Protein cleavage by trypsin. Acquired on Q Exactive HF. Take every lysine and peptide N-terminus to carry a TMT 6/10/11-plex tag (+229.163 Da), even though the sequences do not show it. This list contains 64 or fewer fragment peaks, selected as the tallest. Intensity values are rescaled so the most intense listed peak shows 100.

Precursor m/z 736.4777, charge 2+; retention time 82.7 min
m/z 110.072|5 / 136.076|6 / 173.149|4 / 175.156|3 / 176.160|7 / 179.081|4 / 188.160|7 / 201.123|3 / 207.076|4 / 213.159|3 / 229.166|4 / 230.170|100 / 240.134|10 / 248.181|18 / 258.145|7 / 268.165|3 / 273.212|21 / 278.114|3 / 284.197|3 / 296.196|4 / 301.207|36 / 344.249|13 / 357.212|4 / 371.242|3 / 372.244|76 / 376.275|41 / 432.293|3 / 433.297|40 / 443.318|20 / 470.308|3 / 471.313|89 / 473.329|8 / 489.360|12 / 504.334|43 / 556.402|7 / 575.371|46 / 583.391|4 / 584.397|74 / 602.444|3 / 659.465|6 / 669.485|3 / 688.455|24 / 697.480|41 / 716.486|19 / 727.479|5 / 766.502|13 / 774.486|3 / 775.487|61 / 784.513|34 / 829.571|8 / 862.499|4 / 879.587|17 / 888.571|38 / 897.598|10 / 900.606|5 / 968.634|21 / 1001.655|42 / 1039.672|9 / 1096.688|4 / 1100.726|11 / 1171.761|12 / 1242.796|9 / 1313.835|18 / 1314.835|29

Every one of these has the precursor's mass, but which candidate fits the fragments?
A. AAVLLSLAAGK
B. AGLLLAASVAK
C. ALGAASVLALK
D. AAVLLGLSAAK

Answer A: AAVLLSLAAGK. Compare the matched b and y ions: 20 for A, 10 for B, 7 for C and 12 for D.

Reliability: 0.99
Peak identities: {"201.123": "int. LS", "213.159": "int. VL", "230.170": "intact tag", "273.212": "a1", "284.197": "int. AVL", "301.207": "b1", "344.249": "a2", "372.244": "b2", "376.275": "y1", "433.297": "y2", "443.318": "a3", "471.313": "b3", "504.334": "y3", "556.402": "a4", "575.371": "y4", "584.397": "b4", "669.485": "a5", "688.455": "y5", "697.480": "b5", "727.479": "precursor-H2O++", "766.502": "b6-H2O", "775.487": "y6", "784.513": "b6", "879.587": "b7-H2O", "888.571": "y7", "897.598": "b7", "968.634": "b8", "1001.655": "y8", "1039.672": "b9", "1096.688": "b10", "1100.726": "y9", "1171.761": "y10"}